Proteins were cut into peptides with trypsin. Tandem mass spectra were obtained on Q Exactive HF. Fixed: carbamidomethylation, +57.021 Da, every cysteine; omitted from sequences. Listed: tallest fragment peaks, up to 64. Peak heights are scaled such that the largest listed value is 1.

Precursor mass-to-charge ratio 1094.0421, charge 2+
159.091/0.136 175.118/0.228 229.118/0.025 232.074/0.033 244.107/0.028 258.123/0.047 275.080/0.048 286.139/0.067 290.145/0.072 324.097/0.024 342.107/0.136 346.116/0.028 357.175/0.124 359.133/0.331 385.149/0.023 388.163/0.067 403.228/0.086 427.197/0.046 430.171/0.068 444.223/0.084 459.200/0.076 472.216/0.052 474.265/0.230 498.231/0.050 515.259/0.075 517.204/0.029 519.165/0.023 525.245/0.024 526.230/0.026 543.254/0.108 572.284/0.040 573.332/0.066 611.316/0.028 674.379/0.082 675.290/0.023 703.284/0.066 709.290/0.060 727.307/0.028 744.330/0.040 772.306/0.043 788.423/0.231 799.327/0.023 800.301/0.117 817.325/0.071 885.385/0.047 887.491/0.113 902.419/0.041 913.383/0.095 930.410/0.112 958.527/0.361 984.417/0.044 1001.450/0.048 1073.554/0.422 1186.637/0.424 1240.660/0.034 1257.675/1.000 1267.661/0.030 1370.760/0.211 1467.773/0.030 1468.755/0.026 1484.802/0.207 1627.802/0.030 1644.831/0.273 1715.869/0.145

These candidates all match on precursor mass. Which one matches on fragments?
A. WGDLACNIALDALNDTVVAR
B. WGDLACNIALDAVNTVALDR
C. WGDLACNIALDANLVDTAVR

B. Matches among the b and y ions: 18 for A, 24 for B and 18 for C.

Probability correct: 0.99
Fragment annotation:
imm(W): 159.091
y1: 175.118
int DL: 229.118
int AC: 232.074
b2: 244.107
int CN: 275.080
int GDL: 286.139
y2: 290.145
int ACN: 346.116
int GDLA: 357.175
b3: 359.133
int CNI: 388.163
y3: 403.228
a4: 444.223
int LACN: 459.200
b4: 472.216
y4: 474.265
a5: 515.259
b5-H2O: 525.245
b5: 543.254
y5: 573.332
y6: 674.379
a6: 675.290
b6: 703.284
y7: 788.423
b7-NH3: 800.301
b7: 817.325
y8: 887.491
a8: 902.419
b8-NH3: 913.383
b8: 930.410
y9: 958.527
b9-NH3: 984.417
b9: 1001.450
y10: 1073.554
y11: 1186.637
y12: 1257.675
y13: 1370.760
y14-NH3: 1467.773
y14: 1484.802
y15-NH3: 1627.802
y15: 1644.831
y16: 1715.869